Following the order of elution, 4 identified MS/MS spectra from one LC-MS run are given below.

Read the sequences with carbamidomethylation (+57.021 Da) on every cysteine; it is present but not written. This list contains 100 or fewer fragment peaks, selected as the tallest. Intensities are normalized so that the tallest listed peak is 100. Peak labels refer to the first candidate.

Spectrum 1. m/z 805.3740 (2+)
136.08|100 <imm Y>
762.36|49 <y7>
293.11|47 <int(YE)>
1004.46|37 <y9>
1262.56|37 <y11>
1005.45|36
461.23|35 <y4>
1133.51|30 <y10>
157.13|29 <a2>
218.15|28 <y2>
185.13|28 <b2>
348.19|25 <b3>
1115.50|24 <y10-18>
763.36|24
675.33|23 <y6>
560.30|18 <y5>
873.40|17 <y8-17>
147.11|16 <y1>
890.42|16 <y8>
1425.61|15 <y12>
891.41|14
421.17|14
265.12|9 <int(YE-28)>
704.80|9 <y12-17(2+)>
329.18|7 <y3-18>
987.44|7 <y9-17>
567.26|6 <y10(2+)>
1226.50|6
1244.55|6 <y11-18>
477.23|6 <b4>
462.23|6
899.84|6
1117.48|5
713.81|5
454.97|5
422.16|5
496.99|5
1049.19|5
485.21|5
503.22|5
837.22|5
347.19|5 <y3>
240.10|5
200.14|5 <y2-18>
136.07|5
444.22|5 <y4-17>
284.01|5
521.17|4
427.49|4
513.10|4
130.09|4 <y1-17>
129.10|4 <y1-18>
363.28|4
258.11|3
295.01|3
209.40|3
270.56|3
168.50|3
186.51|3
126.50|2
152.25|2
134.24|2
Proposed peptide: ALYEQ(+0.98)NQSDVNEAK (prob. 0.85); else ALYEQN(+0.98)QSDVNEAK (prob. 0.15)

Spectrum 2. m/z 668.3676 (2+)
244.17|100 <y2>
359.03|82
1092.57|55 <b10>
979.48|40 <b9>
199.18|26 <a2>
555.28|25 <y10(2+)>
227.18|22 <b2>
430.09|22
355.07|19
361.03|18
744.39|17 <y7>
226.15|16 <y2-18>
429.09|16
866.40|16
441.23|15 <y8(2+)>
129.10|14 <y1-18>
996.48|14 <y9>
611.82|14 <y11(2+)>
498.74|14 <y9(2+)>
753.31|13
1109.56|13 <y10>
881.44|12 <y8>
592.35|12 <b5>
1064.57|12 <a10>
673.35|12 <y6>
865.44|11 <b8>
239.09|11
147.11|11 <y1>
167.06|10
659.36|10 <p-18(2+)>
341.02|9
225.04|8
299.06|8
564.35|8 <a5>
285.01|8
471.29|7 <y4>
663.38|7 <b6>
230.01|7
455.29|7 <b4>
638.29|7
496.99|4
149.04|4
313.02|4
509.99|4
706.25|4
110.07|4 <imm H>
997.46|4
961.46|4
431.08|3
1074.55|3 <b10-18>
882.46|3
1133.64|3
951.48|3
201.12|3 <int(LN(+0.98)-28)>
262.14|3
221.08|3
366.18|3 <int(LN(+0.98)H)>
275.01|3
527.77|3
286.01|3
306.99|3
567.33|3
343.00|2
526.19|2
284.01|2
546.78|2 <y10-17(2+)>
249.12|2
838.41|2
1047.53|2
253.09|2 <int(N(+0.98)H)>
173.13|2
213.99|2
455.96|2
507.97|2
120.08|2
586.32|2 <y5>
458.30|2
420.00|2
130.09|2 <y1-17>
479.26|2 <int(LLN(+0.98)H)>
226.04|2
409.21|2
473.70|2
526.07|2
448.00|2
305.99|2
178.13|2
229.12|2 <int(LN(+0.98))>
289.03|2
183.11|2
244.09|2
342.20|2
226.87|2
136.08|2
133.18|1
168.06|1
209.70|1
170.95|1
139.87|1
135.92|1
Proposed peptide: LLLN(+0.98)HASDNIPK (prob. 0.99)

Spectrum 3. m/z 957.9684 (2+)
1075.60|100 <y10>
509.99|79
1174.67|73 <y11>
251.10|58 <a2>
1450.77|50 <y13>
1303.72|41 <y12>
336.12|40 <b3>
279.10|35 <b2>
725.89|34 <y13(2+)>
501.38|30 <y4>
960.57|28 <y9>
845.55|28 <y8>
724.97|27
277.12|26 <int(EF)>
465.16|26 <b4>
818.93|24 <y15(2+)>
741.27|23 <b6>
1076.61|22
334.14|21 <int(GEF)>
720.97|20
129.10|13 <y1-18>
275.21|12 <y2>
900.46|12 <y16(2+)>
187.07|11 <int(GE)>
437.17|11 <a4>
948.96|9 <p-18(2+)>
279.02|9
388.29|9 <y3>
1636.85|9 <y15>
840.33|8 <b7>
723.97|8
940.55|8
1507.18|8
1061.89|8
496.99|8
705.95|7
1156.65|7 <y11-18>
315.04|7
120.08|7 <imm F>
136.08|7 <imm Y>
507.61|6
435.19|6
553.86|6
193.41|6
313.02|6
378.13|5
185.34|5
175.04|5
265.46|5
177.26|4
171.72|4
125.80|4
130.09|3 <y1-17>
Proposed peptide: DYGEFEVDDGTSVLLKK (prob. 0.99)

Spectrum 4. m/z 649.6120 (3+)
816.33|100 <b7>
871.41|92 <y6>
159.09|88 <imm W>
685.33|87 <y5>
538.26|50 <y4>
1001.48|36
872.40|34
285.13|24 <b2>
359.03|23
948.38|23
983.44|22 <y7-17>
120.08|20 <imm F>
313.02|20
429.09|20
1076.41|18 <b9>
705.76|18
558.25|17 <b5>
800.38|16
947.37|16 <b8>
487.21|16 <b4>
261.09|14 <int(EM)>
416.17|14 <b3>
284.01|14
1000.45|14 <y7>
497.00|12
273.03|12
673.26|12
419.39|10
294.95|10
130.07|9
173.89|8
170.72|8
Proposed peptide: FHMAAEEMEWFNNYK (prob. 0.99)

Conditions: Sample species: Homo sapiens. The protein sample was treated with trypsin for digestion. Which fragmentation method? HCD.